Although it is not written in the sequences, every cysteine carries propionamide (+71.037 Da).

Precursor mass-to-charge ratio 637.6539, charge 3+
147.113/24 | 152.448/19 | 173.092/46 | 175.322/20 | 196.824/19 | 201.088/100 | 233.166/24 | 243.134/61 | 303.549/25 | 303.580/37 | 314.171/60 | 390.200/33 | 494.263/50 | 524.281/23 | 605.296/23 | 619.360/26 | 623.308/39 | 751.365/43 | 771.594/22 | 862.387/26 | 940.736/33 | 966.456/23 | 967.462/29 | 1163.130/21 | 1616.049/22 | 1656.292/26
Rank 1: AELLEFLESQQESM[Oxidation]IK (90%)
PTMs: oxidation on M14
Chemical formula: C83H135N19O30S
Calculated mass: 1909.9343 Da
Intensity explained: 57%
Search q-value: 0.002
Protein: DnaJ heat shock protein family (Hsp40) member C13 (DNAJC13, A0AAA9SZH0)
Position in protein: 1709-1724
Species: Bos taurus
Measured neutral mass: 1909.940 Da
Order taken from the database: A1-E2, L4-E8, S9-Q10, S13-I15
Matched peaks:
- 147.11: y(1)
- 494.26: y(4)
- 623.31: y(5)
- 751.37: y(6)
- 966.46: y(8)
- 201.09: b(2)
- 314.17: b(3)
- 605.30: y(5)-H2O
- 173.09: a(2)
- 243.13: int EL
- 390.20: int LEF

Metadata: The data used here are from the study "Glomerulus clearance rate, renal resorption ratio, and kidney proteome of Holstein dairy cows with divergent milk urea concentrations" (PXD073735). Sample species: Bos taurus. Recorded for this sample: strain: German Holstein; material: kidney cortex and medulla; medium: total mixed ration, 15% crude protein. Digestion: trypsin. Acquired on Q Exactive HF.